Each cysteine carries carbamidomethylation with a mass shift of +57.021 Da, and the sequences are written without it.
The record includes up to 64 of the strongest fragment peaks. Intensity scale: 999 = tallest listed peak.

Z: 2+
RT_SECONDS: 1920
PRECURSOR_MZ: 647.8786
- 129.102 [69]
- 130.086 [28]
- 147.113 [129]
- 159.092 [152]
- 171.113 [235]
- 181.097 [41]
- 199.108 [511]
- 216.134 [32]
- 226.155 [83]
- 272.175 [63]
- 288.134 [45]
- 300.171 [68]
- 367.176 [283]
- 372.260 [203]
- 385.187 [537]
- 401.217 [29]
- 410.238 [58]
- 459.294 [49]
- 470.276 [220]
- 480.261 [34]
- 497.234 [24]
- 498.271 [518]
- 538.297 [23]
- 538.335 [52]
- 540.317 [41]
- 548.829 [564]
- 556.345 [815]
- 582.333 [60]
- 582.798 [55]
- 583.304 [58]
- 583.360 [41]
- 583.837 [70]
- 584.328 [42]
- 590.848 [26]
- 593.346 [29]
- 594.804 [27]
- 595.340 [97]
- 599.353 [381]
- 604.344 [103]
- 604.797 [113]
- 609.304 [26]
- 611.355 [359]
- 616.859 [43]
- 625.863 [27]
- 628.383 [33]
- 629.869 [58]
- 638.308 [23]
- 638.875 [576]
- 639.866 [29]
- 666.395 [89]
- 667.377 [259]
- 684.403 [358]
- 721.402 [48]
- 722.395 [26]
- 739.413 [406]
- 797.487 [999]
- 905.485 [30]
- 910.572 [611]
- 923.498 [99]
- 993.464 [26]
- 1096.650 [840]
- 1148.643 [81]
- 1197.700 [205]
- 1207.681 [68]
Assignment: PTWIIQPSPKK - 0.99
Modified residues: none
Calculated mass: 1293.7445 Da
Matched intensity: 90%
Backbone bonds with an ion: 9 of 10
Measured neutral mass: 1293.743 Da
Order not shown by the fragments: P9-K10
Matched peaks:
147.113  y1
372.260  y3
459.294  y4
556.345  y5
684.403  y6
797.487  y7
910.572  y8
1096.650  y9
548.829  y9++
1197.700  y10
599.353  y10++
199.108  b2
385.187  b3
498.271  b4
611.355  b5
739.413  b6
923.498  b8
1148.643  b10
129.102  y1-H2O
130.086  y1-NH3
538.335  y5-H2O
666.395  y6-H2O
667.377  y6-NH3
540.317  y9-NH3++
181.097  b2-H2O
367.176  b3-H2O
480.261  b4-H2O
593.346  b5-H2O
721.402  b6-H2O
905.485  b8-H2O
171.113  a2
470.276  a4
583.360  a5
638.875  precursor-H2O++
226.155  int(PK)
272.175  int(WI-CO)
288.134  int(TW)
300.171  int(WI)
401.217  int(TWI)
410.238  int(PSPK)
159.092  imm(W)

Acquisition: Recorded for this sample: run type: standard. Fragmentation was carried out by HCD. Origin: chemical peptide synthesis.